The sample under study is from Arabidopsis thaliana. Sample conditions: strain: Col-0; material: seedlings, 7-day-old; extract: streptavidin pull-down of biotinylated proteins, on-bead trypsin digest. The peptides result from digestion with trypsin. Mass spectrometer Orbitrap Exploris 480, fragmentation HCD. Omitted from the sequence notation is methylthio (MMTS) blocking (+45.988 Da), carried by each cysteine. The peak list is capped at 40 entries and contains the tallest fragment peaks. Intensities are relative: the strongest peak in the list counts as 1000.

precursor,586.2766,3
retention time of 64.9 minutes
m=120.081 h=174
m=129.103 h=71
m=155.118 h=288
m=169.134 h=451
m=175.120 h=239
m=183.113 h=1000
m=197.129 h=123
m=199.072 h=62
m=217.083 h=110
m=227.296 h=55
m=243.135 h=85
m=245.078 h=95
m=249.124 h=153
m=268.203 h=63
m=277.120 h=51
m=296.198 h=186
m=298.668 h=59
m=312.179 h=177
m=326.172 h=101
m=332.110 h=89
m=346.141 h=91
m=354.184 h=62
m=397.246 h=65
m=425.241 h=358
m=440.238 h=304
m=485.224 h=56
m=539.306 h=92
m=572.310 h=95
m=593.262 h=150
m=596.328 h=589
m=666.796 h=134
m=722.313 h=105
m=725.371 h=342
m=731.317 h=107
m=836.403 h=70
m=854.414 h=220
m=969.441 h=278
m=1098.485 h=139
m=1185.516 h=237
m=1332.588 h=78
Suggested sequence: [+26.0157]-VGIEFSEDEEGVQHR (strong, 90%)
PTMs: an acetaldehyde adduct on the N-terminus; Share of listed intensity explained: 88%; Backbone bonds with an ion: 13 of 14; Precursor neutral mass: 1755.808 Da
Fragment matches: 175.120 -> y(1), 312.179 -> y(2), 440.238 -> y(3), 539.306 -> y(4), 596.328 -> y(5), 298.668 -> y(5)(2+), 725.371 -> y(6), 854.414 -> y(7), 969.441 -> y(8), 485.224 -> y(8)(2+), 1098.485 -> y(9), 1185.516 -> y(10), 593.262 -> y(10)(2+), 1332.588 -> y(11), 666.796 -> y(11)(2+), 731.317 -> y(12)(2+), 183.113 -> b(2), 296.198 -> b(3), 425.241 -> b(4), 572.310 -> b(5), 354.184 -> y(6)-H2O(2+), 836.403 -> y(7)-H2O, 722.313 -> y(12)-H2O(2+), 155.118 -> a(2), 268.203 -> a(3), 397.246 -> a(4), 199.072 -> internal-SE-H2O, 217.083 -> internal-SE, 243.135 -> internal-IE, 245.078 -> internal-ED, 249.124 -> internal-EF-CO, 277.120 -> internal-EF, 332.110 -> internal-SED, 120.081 -> Imm-F